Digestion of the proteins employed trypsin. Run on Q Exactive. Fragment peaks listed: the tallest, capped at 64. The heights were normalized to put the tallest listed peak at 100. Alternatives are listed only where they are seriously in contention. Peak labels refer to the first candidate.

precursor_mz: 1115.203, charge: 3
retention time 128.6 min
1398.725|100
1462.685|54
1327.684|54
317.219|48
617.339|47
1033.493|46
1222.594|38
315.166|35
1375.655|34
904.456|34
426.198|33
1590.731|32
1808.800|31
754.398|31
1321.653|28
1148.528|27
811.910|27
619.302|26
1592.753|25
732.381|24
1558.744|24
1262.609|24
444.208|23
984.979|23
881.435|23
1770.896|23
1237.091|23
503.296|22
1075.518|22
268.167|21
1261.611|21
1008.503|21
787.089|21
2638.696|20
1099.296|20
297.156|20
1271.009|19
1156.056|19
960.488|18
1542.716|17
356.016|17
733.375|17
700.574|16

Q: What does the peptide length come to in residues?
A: Number of residues: 30.

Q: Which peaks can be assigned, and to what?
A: 1398.725 b13, 1462.685 y13, 1327.684 b12, 317.219 y3, 617.339 y5, 1033.493 y9, 315.166 b3, 1375.655 y12, 904.456 y8, 426.198 b4-H2O, 1590.731 y14, 1808.800 y16, 1148.528 y10, 811.910 b15^2, 732.381 y6, 1558.744 y28^2, 1262.609 y11 13C, 444.208 b4, 984.979 b18^2, 503.296 y4, 1261.611 y11, 297.156 b3-H2O, 1156.056 b21^2, 1542.716 b28^2

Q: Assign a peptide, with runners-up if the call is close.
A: NLSELLSDREGIAHSMQSNLDEATDNWGIK
Posterior probability: 0.99

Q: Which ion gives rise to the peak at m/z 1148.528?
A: m/z 1148.528, ion y10, the last 10 residues (DEATDNWGIK), charge 1+.

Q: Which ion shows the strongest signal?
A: That peak, m/z 1398.725, is b13: the first 13 residues (NLSELLSDREGIA), charge 1+.

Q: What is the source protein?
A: Stomatin (EPB72)-like 3b (stoml3b, A0A8C4H4Y3), residues 160 to 189.